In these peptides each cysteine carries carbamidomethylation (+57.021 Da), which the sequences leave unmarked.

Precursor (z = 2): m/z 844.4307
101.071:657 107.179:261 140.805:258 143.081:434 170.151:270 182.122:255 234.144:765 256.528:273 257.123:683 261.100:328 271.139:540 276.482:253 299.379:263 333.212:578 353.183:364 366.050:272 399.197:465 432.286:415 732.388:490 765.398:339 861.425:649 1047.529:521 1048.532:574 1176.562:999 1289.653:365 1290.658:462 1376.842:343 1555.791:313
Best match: AAQQLESVEGNEVVSK - 99%
Mods: none; Molecular formula: C70H118N20O28; Calculated mass: 1686.8424 Da; Precursor mass error: +2.6 ppm; Explained intensity: 66%; Bond coverage: 9 of 15; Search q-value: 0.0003; Protein: Uncharacterized protein (LOC112285932, A0A2K1K6D3); Residues the ladder does not order: S7-V8, G10-V13, S15-K16
Fragment matches: 234.14 y2, 333.21 y3, 732.39 y7, 861.43 y8, 1047.53 y10, 1176.56 y11, 1289.65 y12, 143.08 b2, 271.14 b3, 399.20 b4, 257.12 int(QQ), 101.07 immonium Q, 1048.53 y10+i, 1290.66 y12+i

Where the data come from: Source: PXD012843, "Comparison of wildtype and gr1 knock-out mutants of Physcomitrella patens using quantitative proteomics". Sample: Physcomitrium patens. The study asks how loss of the plastid/mitochondrial glutathione reductase GR1 affects the moss proteome and redox balance. Wild-type background (redox sensor line) and gr1 knockout protonema were metabolically labelled with 15N and mixed, under low light or after 1 h of high light, with one label swap per light condition. Sample conditions: material: protonema; treatment: high light; time: 1 h; mixed genotypes: wild type background (plastid roGFP2 sensor line) and gr1 knockout. The peptides result from digestion with trypsin. How were the spectra acquired? On Q Exactive, using HCD.